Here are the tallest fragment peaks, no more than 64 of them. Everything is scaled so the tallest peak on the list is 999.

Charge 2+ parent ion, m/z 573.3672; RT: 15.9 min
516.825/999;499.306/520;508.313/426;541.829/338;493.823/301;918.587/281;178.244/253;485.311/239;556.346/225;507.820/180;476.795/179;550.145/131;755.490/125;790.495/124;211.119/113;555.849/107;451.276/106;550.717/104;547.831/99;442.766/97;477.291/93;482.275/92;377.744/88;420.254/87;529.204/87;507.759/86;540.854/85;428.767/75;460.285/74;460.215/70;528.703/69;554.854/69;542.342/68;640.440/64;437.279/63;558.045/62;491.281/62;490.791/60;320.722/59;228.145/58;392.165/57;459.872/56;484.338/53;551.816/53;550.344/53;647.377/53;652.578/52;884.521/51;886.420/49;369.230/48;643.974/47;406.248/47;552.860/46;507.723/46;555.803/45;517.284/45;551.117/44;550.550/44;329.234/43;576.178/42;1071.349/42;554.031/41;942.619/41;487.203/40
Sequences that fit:
#1 ARKKRNFIL (99%)
PTMs: none
Elemental formula: C52H92N18O11
Calculated mass: 1144.7193 Da
Precursor mass error: +0.5 ppm
Backbone bonds with an ion: 7 of 8
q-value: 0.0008
From protein: Heterogeneous nuclear ribonucleoprotein U (HNRNPU, Q00839)
Location: 571-579
Neutral mass: 1144.720 Da
Marked peaks: 211.119 = b(2)-NH3; 228.145 = b(2); 320.722 = b(5)(2+); 369.230 = b(6)-NH3(2+); 377.744 = b(6)(2+); 442.766 = b(7)-NH3(2+); 451.276 = b(7)(2+); 484.338 = b(4); 499.306 = b(8)-NH3(2+); 507.820 = b(8)(2+); 640.440 = b(5); 790.495 = y(6); 884.521 = b(7)-NH3; 918.587 = y(7)

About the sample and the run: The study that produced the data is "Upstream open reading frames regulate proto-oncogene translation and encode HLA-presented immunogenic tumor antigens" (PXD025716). Sample: Homo sapiens. Conditions of this sample: material: CD34-enriched hematopoietic progenitor cells from mobilized blood; clinical group: benign (no hematological malignancy); extract: HLA class I peptides (W6/32 immunoaffinity); method: nano-LC-MS/MS, Orbitrap Fusion Lumos, CID, positive. Digestion enzyme: none used. Fragmentation method: CID.